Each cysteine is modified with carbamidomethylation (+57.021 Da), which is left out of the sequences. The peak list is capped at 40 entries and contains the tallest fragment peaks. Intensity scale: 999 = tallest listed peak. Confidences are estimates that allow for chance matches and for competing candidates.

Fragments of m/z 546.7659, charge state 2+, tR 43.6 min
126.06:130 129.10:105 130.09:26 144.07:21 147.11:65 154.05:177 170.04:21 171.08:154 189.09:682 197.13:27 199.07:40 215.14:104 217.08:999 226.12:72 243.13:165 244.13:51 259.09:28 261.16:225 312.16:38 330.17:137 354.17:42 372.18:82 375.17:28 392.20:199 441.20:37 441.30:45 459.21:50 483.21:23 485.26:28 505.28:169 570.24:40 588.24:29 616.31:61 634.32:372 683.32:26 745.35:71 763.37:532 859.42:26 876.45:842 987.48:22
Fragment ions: y1-H2O 129.10, y1-NH3 130.09, y1 147.11, a2 189.09, b2-H2O 199.07, EL-CO internal 215.14, b2 217.08, EL internal 243.13, y2-NH3 244.13, EE internal 259.09, y2 261.16, b3-H2O 312.16, b3 330.17, ELE-H2O internal 354.17, ELE internal 372.18, y3-NH3 375.17, y3 392.20, b4-H2O 441.20, b4 459.21, LEEL internal 485.26, y4 505.28, b5-H2O 570.24, y5-H2O 616.31, y5 634.32, b6-H2O 683.32, y6-H2O 745.35, y6 763.37, y7-NH3 859.42, y7 876.45, y8-H2O 987.48
Sequence: SELEELMNK
Probability correct: 0.99
Alternatives: -
Elemental formula: C45H77N11O18S
Theoretical neutral mass: 1091.5169 Da
Precursor mass error: +0.3 ppm
Matched intensity: 88%
Bonds covered: 7 of 8
Source protein: Epidermal growth factor receptor kinase substrate 8-like protein 2 (EPS8L2, Q9H6S3)
Precursor neutral mass: 1091.517 Da
Residues the ladder does not order: S1-E2

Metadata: The sample was prepared from Homo sapiens. MS/MS fragmentation: HCD.